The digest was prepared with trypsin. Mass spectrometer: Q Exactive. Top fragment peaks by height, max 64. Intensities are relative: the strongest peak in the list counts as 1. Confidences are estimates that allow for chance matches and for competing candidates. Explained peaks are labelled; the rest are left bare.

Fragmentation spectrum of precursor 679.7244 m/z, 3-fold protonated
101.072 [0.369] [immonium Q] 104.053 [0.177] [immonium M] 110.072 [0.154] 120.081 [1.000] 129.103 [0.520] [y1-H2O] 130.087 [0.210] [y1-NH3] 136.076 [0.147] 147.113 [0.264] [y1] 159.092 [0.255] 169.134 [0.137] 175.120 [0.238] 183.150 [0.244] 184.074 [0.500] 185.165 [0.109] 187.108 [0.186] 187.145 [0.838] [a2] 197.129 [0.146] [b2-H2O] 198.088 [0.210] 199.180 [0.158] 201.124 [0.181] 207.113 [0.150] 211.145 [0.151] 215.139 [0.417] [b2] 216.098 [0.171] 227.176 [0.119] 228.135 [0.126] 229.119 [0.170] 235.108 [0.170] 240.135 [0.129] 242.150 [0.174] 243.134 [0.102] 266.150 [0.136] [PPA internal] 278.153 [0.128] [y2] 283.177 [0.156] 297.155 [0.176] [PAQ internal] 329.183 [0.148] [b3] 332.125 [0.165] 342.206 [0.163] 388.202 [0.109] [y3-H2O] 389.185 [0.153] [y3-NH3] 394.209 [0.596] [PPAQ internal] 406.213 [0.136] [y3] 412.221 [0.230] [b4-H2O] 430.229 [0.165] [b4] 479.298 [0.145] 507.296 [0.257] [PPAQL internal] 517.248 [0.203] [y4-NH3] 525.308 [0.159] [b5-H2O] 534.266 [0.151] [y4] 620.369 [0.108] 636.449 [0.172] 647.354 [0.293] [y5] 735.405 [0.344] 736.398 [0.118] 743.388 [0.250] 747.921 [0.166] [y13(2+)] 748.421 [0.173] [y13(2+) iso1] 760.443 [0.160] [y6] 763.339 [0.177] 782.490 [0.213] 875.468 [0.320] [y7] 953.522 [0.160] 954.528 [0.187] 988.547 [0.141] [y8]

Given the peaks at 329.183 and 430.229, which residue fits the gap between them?
Measured gap 101.046 versus residue mass 101.048: a match to threonine (T).

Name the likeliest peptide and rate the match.
  TLNTLPPAQLLDILQQMK (0.90)